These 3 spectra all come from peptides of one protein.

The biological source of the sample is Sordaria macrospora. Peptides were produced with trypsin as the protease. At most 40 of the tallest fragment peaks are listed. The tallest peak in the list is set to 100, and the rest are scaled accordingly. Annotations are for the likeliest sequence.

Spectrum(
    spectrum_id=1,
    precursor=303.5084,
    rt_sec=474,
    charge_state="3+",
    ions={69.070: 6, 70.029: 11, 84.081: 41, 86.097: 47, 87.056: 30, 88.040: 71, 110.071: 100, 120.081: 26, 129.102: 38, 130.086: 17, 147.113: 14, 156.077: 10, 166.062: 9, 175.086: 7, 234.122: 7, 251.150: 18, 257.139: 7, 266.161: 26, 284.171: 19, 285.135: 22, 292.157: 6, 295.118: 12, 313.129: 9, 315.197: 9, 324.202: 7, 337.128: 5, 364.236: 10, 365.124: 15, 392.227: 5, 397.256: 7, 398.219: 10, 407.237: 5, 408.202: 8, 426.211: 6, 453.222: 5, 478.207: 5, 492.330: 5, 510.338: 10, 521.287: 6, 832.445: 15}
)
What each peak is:
84.081,immonium K-NH3
86.097,immonium L/I
87.056,a1+
110.071,immonium H
120.081,immonium F
129.102,y1-H2O+
130.086,y1-NH3+
147.113,y1+
234.122,a2+
251.150,HL internal
257.139,FH-CO internal
266.161,y2-H2O+
284.171,y2+
285.135,FH internal
324.202,y5++
364.236,HLI internal
397.256,y3+
398.219,FHL internal
492.330,y4-H2O+
510.338,y4+
Interpretation: NFHLIHK (prob. 99%)

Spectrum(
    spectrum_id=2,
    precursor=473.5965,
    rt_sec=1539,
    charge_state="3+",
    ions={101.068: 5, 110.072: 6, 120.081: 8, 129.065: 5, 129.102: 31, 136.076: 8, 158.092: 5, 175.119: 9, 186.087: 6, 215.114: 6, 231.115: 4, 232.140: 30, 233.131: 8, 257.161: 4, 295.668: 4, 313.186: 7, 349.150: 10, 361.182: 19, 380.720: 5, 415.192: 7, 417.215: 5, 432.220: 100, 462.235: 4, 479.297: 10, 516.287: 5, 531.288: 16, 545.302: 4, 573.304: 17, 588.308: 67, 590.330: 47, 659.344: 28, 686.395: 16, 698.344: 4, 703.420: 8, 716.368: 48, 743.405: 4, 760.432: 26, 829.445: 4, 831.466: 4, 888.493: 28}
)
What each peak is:
129.065,GA internal
136.076,immonium Y
158.092,y1-NH3+
175.119,y1+
186.087,GQ internal
215.114,y2-NH3+
232.140,y2+
295.668,b5++
349.150,YGQ internal
361.182,y3+
380.720,b7++
415.192,y4-NH3+
432.220,y4+
462.235,LYGQ internal
531.288,y5+
573.304,b5-NH3+
588.308,y6+
590.330,b5+
659.344,y7+
716.368,y8+
743.405,b7-NH3+
760.432,b7+
829.445,y9+
831.466,b8+
888.493,b9+
Interpretation: KLYGQIGAGVAEGR (prob. 99%)

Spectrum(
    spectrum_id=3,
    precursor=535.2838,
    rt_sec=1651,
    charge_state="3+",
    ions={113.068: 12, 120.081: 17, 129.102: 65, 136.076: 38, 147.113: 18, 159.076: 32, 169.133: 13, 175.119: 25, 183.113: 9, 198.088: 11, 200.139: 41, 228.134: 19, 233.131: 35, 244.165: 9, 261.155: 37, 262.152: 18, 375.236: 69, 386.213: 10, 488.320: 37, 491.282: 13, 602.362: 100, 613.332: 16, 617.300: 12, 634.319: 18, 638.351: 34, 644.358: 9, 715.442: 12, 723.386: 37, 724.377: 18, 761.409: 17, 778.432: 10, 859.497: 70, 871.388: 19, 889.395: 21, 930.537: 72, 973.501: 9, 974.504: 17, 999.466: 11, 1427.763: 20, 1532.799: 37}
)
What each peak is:
159.076,b2+
175.119,y1+
198.088,b3-H2O+
200.139,KA internal
228.134,IN internal
262.152,y2+
375.236,y3+
488.320,y4+
602.362,y5+
644.358,y12++
715.442,y6+
723.386,y14++
859.497,y8+
871.388,b10-H2O+
889.395,b10+
930.537,y9+
1427.763,y14-H2O+
1532.799,y15+
Interpretation: ASGTNDKAGSINILSR (prob. 99%)

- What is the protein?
  Multifunctional fusion protein (SMACR_02805, A0A8S9A1V2).

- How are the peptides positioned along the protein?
  KLYGQIGAGVAEGR (323-336), NFHLIHK (351-357), ASGTNDKAGSINILSR (558-573).

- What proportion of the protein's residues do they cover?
  6%, that is 37 of 598 residues.